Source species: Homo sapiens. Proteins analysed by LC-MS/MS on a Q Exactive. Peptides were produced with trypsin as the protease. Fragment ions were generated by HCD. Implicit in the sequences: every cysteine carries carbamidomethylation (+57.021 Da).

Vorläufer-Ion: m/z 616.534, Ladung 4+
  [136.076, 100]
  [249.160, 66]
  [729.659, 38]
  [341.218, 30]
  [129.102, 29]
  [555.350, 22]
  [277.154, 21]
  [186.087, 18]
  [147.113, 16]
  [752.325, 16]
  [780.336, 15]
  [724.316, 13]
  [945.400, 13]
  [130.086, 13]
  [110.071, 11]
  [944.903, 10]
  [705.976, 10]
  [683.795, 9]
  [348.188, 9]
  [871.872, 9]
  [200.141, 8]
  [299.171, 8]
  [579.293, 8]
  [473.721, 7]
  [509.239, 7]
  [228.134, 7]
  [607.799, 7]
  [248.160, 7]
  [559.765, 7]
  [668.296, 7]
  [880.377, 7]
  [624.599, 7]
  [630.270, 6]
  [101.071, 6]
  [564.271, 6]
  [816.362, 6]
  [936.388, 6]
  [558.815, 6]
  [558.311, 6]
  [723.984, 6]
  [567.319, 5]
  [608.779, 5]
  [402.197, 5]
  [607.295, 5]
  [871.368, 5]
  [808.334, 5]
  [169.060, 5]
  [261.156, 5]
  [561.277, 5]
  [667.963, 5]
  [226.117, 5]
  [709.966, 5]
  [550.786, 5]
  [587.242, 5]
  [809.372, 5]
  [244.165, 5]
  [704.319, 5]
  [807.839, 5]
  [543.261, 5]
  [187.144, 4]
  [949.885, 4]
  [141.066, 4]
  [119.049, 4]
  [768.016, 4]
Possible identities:
  YLANIEQQHGNSGRN[Deamidated]SESESNK (moderate, 70%)
  YLANIEQQHGN[Deamidated]SGRNSESESNK (very weak, 30%)
From protein: Nuclear pore complex protein Nup50 (NUP50, Q9UKX7)
Residues: 193-214
Neutral mass: 2462.107 Da
Annotation (top candidate): 101.071 -> Q immonium, 110.071 -> H immonium, 129.102 -> y1-H2O, 130.086 -> y1-NH3, 136.076 -> Y immonium, 147.113 -> y1, 186.087 -> internal-AN, 200.141 -> internal-NI-CO, 228.134 -> internal-NI, 249.160 -> a2, 261.156 -> y2, 277.154 -> b2, 299.171 -> internal-LAN, 348.188 -> b3, 630.270 -> y17 3+, 667.963 -> y18 3+, 668.296 -> y18 3+ isotope, 683.795 -> y13 2+, 705.976 -> b19 3+, 729.659 -> y20 3+, 752.325 -> y14 2+, 780.336 -> y7, 807.839 -> y15-NH3 2+, 808.334 -> y15-NH3 2+ isotope, 816.362 -> y15 2+, 871.368 -> y16-H2O 2+, 871.872 -> y16-NH3 2+, 880.377 -> y16 2+, 936.388 -> y17-NH3 2+, 944.903 -> y17 2+, 945.400 -> y17 2+ isotope